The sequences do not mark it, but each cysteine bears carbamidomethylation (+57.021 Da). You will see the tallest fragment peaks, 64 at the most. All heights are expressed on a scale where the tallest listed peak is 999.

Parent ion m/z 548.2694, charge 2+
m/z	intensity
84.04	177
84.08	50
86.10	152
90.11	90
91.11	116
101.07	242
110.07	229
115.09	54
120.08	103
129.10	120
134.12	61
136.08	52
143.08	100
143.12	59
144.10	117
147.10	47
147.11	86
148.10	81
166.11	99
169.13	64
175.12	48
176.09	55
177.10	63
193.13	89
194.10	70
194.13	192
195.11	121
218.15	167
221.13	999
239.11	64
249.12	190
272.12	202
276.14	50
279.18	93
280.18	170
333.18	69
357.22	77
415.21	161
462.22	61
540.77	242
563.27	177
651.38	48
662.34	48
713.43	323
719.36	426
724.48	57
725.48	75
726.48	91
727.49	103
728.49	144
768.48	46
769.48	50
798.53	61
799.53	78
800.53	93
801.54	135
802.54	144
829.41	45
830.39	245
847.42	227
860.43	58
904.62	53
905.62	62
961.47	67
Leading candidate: TFQGVTEDAK
Conf.: 99%
PTMs: none | Monoisotopic mass: 1094.5244 Da | Bonds covered: 8 of 9 | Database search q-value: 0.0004
Marked peaks: 147.11: y1, 218.15: y2, 333.18: y3, 462.22: y4, 563.27: y5, 662.34: y6, 719.36: y7, 847.42: y8, 249.12: b2, 129.10: y1-H2O, 829.41: y8-H2O, 830.39: y8-NH3, 415.21: y8-H2O++, 221.13: a2, 84.04: imm E-H2O, 84.08: imm K-NH3, 101.07: imm Q, 120.08: imm F

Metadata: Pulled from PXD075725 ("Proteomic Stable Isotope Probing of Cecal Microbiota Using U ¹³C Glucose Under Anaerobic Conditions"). Sample details: organism: mouse cecal microbiota; treatment: 100% U-13C glucose labelling; medium: deoxygenated M9 medium with 0.3 g/L sodium thioglycolate; setting: anaerobic incubation. Digestion was done with trypsin. The spectra come from Orbitrap Fusion Lumos, and fragmentation was by HCD.